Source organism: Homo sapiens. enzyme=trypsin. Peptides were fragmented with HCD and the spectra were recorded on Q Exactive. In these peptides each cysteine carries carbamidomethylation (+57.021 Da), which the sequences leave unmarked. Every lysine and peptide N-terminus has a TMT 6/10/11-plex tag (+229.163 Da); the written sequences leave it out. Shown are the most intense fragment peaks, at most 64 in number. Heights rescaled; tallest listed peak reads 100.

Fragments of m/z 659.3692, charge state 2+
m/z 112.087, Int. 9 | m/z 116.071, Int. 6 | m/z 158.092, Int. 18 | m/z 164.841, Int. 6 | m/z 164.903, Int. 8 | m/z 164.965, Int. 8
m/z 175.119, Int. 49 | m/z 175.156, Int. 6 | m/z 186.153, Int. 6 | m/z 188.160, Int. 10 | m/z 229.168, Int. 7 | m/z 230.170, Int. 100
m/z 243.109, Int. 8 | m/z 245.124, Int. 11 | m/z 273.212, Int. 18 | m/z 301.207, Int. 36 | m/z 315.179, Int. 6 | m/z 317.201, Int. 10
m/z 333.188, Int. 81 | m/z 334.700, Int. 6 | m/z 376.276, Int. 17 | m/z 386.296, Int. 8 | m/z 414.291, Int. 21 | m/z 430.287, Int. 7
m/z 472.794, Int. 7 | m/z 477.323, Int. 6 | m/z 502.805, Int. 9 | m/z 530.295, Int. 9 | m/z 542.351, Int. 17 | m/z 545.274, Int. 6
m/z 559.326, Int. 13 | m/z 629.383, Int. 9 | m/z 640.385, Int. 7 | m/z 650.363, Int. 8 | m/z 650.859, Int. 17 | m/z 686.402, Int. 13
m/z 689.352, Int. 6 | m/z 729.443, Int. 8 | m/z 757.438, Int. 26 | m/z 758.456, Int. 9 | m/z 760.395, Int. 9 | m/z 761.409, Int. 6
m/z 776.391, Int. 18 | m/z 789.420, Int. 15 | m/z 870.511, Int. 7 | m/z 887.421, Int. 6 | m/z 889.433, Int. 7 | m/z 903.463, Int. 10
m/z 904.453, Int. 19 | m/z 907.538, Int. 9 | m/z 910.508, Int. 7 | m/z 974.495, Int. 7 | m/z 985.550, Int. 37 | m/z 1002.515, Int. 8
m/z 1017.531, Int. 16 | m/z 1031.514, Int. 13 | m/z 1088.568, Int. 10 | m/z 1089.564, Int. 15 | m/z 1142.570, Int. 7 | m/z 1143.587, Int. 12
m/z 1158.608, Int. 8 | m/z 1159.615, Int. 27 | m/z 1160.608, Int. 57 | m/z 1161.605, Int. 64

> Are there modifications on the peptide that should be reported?
None.

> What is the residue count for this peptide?
Residue count: 11.

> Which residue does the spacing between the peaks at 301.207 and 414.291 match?
The separation is 113.084, consistent with leucine or isoleucine (L/I) at residue mass 113.084.

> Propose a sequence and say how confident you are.
ALQSGALDASR
Estimated confidence: confident, 99%

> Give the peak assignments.
  112.09 imm. R-NH3
  158.09 y1-NH3
  175.12 y1
  230.17 tag ion
  245.12 y2-NH3
  273.21 a1
  301.21 b1
  315.18 y3-H2O
  333.19 y3
  386.30 a2
  414.29 b2
  542.35 b3
  629.38 b4
  650.36 prec-H2O 2+
  650.86 prec-NH3 2+
  686.40 b5
  689.35 y7
  729.44 a6
  757.44 b6
  776.39 y8
  887.42 y9-NH3
  904.45 y9
  985.55 b8
  1017.53 y10

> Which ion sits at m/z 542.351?
That's b3 at m/z 542.351, in other words the first 3 residues (ALQ), charge 1+.